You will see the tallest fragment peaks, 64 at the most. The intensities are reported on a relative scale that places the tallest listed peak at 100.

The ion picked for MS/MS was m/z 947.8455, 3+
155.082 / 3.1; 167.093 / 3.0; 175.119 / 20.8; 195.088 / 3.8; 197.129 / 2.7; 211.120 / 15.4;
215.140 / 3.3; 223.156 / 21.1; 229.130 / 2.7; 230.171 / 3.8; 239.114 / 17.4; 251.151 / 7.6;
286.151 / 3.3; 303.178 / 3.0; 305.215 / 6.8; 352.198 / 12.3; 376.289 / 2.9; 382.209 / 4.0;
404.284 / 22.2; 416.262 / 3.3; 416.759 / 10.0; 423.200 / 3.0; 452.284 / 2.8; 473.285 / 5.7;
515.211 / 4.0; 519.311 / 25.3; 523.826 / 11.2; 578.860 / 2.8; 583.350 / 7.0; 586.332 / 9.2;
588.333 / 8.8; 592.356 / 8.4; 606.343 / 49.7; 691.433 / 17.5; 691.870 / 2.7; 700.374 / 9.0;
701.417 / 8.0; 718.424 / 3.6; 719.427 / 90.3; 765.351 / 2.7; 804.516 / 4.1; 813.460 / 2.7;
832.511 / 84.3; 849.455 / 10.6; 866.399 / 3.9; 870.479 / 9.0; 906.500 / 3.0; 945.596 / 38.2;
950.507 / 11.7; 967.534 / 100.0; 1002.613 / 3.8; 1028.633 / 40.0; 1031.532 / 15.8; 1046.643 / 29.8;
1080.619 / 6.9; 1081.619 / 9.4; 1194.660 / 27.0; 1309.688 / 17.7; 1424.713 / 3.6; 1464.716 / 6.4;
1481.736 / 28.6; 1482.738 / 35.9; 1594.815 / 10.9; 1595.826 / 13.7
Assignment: (tmtpro)-VDSILLTHIGDDNLPGINSM(ox)LQR, very strong, 98%
Mods: a TMTpro tag on the N-terminus and oxidation on M20 | Molecular formula: C116[13C]7H206N32[15N]2O40S | Calculated monoisotopic mass: 2840.5027 Da | Mass error: +4.2 ppm | Matched intensity: 90% | From protein: Microtubule-associated protein 1B (Map1b, P15205) | Position in protein: 304-326 | Organism: Rattus norvegicus | Neutral mass: 2840.515 Da | Order taken from the database: I9-N13, P15-M20
Peak labels: {"155.082": "internal-PG", "175.119": "y1", "197.129": "internal-LT-H2O", "211.120": "internal-TH-CO", "215.140": "internal-LT", "223.156": "internal-HI-CO", "239.114": "internal-TH", "251.151": "internal-HI", "286.151": "y2-NH3", "303.178": "y2", "305.215": "tag ion", "352.198": "internal-LTH", "376.289": "a1", "382.209": "internal-NLPG", "404.284": "b1", "416.262": "y3", "423.200": "internal-HIGD", "519.311": "b2", "583.350": "b8-H2O++", "586.332": "y5-CH4SO", "588.333": "b3-H2O", "592.356": "b8++", "606.343": "b3", "691.433": "a4", "700.374": "y6-CH4SO", "701.417": "b4-H2O", "719.427": "b4", "804.516": "a5", "813.460": "y7-CH4SO", "832.511": "b5", "849.455": "b13++", "870.479": "y8-CH4SO", "945.596": "b6", "967.534": "y9-CH4SO", "1028.633": "b7-H2O", "1031.532": "y9", "1046.643": "b7", "1080.619": "y10-CH4SO", "1194.660": "y11-CH4SO", "1309.688": "y12-CH4SO", "1424.713": "y13-CH4SO", "1481.736": "y14-CH4SO", "1482.738": "y14-CH4SO iso1", "1594.815": "y15-CH4SO", "1595.826": "y15-CH4SO iso1"}

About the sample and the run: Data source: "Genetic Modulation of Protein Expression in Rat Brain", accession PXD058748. Derived from Rattus norvegicus. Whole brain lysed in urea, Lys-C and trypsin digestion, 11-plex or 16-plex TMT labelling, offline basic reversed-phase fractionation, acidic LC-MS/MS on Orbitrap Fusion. Experimental condition: material: whole brain. enzyme=trypsin. Instrument: Orbitrap Fusion (fragmentation by HCD).